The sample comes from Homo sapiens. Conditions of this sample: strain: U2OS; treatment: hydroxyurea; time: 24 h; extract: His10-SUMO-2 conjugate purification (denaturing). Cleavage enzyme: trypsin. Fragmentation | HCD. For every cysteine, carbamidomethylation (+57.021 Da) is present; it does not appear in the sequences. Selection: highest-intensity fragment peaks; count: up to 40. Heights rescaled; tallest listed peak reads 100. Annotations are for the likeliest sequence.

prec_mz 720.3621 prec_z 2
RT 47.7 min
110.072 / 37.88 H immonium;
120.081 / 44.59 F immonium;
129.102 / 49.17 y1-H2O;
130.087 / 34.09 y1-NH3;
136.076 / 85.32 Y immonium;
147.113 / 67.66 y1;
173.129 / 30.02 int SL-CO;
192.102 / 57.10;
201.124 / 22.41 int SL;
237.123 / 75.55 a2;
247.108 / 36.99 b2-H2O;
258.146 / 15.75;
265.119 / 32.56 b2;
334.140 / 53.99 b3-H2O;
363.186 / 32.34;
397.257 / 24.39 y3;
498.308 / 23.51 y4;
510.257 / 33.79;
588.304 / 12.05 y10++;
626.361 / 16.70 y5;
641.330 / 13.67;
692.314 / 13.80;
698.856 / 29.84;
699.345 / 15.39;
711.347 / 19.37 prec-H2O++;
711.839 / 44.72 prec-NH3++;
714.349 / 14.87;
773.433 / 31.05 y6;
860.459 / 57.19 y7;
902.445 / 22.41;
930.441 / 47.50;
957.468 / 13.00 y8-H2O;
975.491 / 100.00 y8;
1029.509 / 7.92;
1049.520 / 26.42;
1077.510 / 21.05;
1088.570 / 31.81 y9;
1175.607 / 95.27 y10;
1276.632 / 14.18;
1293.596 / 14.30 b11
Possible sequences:
- YTSLDSFQTHLK	0.99
Chemical formula: C65H98N16O21; Calculated mass: 1438.7092 Da; From protein: Zinc finger protein 521 (ZNF521, Q96K83); Precursor neutral mass: 1438.710 Da; Residues the ladder does not order: Y1-T2, H10-L11